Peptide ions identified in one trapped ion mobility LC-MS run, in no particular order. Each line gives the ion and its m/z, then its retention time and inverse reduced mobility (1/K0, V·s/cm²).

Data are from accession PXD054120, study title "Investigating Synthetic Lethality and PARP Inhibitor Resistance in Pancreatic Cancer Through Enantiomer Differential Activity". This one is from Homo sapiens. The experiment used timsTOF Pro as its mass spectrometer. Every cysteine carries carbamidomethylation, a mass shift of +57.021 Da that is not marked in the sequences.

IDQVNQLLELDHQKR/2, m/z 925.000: 31.2 min, 1/K0 1.125
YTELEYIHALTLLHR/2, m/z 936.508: 41.8 min, 1/K0 1.213
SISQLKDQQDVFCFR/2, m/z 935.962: 34.7 min, 1/K0 1.161
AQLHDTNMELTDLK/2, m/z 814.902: 28.0 min, 1/K0 1.095
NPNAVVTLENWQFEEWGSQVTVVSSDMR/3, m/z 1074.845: 58.8 min, 1/K0 1.091
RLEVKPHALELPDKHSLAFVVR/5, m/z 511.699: 32.9 min, 1/K0 0.874
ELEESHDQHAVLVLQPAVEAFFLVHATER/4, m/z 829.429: 51.1 min, 1/K0 1.112
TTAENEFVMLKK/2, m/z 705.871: 26.5 min, 1/K0 1.009
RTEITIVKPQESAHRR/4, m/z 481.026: 13.9 min, 1/K0 0.801
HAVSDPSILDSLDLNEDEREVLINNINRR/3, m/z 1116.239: 44.1 min, 1/K0 1.110
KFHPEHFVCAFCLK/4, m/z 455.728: 31.9 min, 1/K0 0.819
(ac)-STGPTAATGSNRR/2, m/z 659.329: 12.7 min, 1/K0 0.978
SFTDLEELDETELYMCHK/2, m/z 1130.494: 44.0 min, 1/K0 1.266
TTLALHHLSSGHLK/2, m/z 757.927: 17.9 min, 1/K0 1.066
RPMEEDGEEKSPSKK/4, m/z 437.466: 9.7 min, 1/K0 0.731
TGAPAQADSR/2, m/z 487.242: 7.8 min, 1/K0 0.816
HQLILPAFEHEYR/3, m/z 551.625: 31.0 min, 1/K0 0.887
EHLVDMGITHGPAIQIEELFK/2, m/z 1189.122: 47.7 min, 1/K0 1.318
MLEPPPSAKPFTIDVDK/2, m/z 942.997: 33.0 min, 1/K0 1.152
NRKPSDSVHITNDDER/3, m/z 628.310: 12.7 min, 1/K0 0.826
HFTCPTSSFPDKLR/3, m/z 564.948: 25.3 min, 1/K0 0.890
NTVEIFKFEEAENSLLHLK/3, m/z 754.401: 46.1 min, 1/K0 0.994
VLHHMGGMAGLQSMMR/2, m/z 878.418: 29.4 min, 1/K0 1.119
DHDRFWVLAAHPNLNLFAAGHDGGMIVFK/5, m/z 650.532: 48.9 min, 1/K0 0.976
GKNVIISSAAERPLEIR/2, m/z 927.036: 27.8 min, 1/K0 1.197
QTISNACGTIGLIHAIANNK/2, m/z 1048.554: 37.6 min, 1/K0 1.209
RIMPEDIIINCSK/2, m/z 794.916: 32.7 min, 1/K0 1.059
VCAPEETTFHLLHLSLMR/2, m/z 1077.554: 43.4 min, 1/K0 1.303
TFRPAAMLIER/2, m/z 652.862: 31.5 min, 1/K0 0.958
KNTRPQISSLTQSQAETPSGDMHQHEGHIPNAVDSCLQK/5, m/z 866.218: 25.8 min, 1/K0 1.046
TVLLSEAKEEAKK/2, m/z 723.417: 27.8 min, 1/K0 1.049
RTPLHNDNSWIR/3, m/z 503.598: 19.1 min, 1/K0 0.823
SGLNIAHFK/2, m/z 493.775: 23.7 min, 1/K0 0.855
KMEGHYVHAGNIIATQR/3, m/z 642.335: 18.5 min, 1/K0 0.875
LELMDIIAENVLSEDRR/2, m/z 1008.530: 54.3 min, 1/K0 1.280
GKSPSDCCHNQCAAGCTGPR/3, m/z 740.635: 11.4 min, 1/K0 0.863
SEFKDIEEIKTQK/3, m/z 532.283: 22.2 min, 1/K0 0.822
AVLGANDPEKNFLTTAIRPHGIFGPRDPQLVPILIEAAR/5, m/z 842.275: 49.6 min, 1/K0 1.097
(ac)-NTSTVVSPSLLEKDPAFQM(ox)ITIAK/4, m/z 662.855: 48.4 min, 1/K0 0.961
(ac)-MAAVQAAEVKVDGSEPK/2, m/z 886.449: 32.7 min, 1/K0 1.126
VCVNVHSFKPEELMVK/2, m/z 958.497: 33.3 min, 1/K0 1.181
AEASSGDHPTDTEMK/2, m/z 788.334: 12.6 min, 1/K0 1.013
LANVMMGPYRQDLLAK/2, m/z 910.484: 35.9 min, 1/K0 1.193
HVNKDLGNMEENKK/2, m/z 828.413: 10.9 min, 1/K0 1.048
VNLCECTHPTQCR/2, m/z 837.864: 17.2 min, 1/K0 1.097
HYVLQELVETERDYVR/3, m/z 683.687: 39.8 min, 1/K0 0.973
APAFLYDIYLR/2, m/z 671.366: 47.8 min, 1/K0 1.005
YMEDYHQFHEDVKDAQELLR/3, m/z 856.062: 36.5 min, 1/K0 1.064
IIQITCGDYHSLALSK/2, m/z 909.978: 34.5 min, 1/K0 1.180
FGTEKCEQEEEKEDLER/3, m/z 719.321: 18.0 min, 1/K0 0.952
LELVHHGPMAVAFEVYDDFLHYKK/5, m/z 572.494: 50.0 min, 1/K0 0.845
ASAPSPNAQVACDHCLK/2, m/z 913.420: 19.5 min, 1/K0 1.122
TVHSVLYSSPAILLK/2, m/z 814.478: 37.6 min, 1/K0 1.093
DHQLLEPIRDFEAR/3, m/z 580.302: 34.3 min, 1/K0 0.871
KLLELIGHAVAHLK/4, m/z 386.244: 35.7 min, 1/K0 0.740
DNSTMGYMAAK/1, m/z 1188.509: 23.0 min, 1/K0 1.215
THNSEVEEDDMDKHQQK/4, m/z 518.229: 7.8 min, 1/K0 0.776
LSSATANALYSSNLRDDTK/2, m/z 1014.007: 27.2 min, 1/K0 1.250
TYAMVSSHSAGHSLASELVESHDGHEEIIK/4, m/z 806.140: 30.3 min, 1/K0 1.023
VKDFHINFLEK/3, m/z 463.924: 31.1 min, 1/K0 0.800
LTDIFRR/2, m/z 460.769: 23.2 min, 1/K0 0.820
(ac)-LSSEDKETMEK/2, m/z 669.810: 13.6 min, 1/K0 0.949
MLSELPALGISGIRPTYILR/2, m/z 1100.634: 49.7 min, 1/K0 1.376
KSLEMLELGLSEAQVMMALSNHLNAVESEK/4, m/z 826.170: 58.0 min, 1/K0 1.058
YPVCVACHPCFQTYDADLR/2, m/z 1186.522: 34.8 min, 1/K0 1.258
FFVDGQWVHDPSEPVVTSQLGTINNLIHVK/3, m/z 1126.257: 50.5 min, 1/K0 1.322
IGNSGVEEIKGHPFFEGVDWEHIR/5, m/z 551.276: 38.6 min, 1/K0 0.874